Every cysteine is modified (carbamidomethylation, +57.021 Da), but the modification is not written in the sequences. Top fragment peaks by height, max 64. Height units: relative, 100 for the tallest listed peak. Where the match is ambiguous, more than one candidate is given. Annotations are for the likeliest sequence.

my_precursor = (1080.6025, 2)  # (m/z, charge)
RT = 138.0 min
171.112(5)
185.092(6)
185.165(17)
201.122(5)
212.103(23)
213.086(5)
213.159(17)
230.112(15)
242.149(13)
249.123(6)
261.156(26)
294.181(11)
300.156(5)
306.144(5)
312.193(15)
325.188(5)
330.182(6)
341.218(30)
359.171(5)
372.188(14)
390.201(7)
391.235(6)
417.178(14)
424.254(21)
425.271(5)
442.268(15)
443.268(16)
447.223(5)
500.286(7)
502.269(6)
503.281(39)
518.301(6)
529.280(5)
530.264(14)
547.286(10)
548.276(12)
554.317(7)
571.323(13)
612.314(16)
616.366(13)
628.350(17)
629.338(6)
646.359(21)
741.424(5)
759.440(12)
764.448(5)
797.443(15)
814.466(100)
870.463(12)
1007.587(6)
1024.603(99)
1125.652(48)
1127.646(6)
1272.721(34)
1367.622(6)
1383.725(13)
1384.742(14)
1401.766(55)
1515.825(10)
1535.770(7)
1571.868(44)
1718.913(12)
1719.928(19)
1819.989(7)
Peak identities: [(261.156, "y2 +NK"), (390.201, "y3 +E"), (503.281, "y4 +L"), (616.366, "y5 +I"), (814.466, "y7 +PT"), (1024.603, "y9 +PL"), (1125.652, "y10 +T"), (1272.721, "y11 +F"), (1401.766, "y12 +E"), (1571.868, "y14 +GI"), (1819.989, "y16 +TF"), (213.159, "b2 +VI"), (341.218, "b3 +Q"), (442.268, "b4 +T"), (646.359, "b6 +FG"), (759.440, "b7 +I"), (372.188, "y3-H2O"), (797.443, "y7-NH3"), (1007.587, "y9-NH3"), (554.317, "y10-H2O(2+)"), (1384.742, "y12-NH3"), (424.254, "b4-H2O"), (571.323, "b5-H2O"), (628.350, "b6-H2O"), (741.424, "b7-H2O"), (870.463, "b8-H2O"), (185.165, "a2"), (171.112, "internal GI"), (212.103, "internal QT-H2O"), (230.112, "internal QT"), (242.149, "internal IQ"), (249.123, "internal TF"), (294.181, "internal TPL-H2O"), (300.156, "internal GIE"), (306.144, "internal TFG"), (312.193, "internal TPL"), (447.223, "internal FGIE")]
Match: VIQTFGIEFTPLPTILENK
ID confidence: almost certain
PTMs: none
Elemental formula: C102H162N22O29
Bond coverage: 14 of 18
Source protein: Hemolysin (B9G79_15215, A0A1Z3NBG8)
Taxon: Bdellovibrio bacteriovorus
Residues whose order the peaks leave open: V1-I2, P11-L12, P13-T14, N18-K19

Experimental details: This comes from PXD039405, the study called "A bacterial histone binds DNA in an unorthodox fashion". Sample details: organism: Bdellovibrio bacteriovorus; material: cells; extract: whole cell extract; method: Q Exactive, HCD, 120 min gradient. Cleavage enzyme: trypsin. Fragmentation | HCD.